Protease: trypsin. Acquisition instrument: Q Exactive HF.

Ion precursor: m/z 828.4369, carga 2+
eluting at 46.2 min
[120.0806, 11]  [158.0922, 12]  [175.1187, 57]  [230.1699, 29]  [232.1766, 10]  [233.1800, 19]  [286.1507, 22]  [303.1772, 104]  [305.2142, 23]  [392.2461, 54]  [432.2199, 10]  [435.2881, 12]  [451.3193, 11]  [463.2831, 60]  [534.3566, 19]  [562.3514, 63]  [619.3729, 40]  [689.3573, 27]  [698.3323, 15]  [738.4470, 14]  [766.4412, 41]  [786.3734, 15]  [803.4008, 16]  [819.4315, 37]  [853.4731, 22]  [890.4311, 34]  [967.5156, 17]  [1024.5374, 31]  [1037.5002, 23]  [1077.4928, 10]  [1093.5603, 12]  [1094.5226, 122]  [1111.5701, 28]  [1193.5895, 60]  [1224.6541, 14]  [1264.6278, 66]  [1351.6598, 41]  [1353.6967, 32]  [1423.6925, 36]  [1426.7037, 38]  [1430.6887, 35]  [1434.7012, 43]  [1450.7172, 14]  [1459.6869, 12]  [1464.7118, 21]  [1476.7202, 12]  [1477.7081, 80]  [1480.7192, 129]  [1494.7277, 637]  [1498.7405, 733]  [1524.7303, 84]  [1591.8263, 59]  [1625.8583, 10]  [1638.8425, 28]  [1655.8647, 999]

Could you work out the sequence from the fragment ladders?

The precursor, m/z 828.4369 with charge state 2+, has neutral mass 1654.859 Da.

Starting from water plus a proton (19.018), the y series reads from the C-terminus:
y1 175.1187: +156.1009 = R
y2 303.1772: +128.0585 = Q
y3 432.2199: +129.0427 = E
y? 689.3573: +257.1374 = possibly R + T
y? 803.4008: +114.0435 = N
y? 890.4311: +87.0303 = S
y? 1037.5002: +147.0691 = F
y? 1094.5226: +57.0224 = G
y? 1193.5895: +99.0669 = V
y? 1264.6278: +71.0383 = A
From the final y ion to the whole peptide (MH+): 391.24 = S with the terminal +304.21

b ions: N-terminus first, starting mass one proton (1.007):
b1 392.2461: +391.2388 = S with the terminal +304.21
b2 463.2831: +71.0370 = A
b3 562.3514: +99.0683 = V
b4 619.3729: +57.0215 = G
b5 766.4412: +147.0683 = F
b6 853.4731: +87.0319 = S
b7 967.5156: +114.0425 = N
b8 1024.5374: +57.0218 = G
b9 1111.5701: +87.0327 = S
b10 1224.6541: +113.0840 = L/I
b11 1353.6967: +129.0426 = E
Step from the final b ion to the whole peptide (MH+ - H2O): 284.16 = possibly Q + R

So the match is [TMTpro]-SAVGFSNGSLEQR, and its mass works out to 1654.860 Da. The ladders do not distinguish L from I.

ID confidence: 99%
Fragment annotation: {"175.12": "y1", "303.18": "y2", "432.22": "y3", "689.36": "y6", "803.40": "y7", "890.43": "y8", "1037.50": "y9", "1094.52": "y10", "1193.59": "y11", "1264.63": "y12", "392.25": "b1", "463.28": "b2", "562.35": "b3", "619.37": "b4", "766.44": "b5", "853.47": "b6", "967.52": "b7", "1024.54": "b8", "1111.57": "b9", "1224.65": "b10", "1353.70": "b11", "158.09": "y1-17", "286.15": "y2-17", "786.37": "y7-17", "1077.49": "y10-17", "1093.56": "b9-18", "435.29": "a2", "534.36": "a3", "738.45": "a5", "819.43": "precursor-18^2", "1655.86": "precursor", "120.08": "immonium F", "305.21": "tag ion"}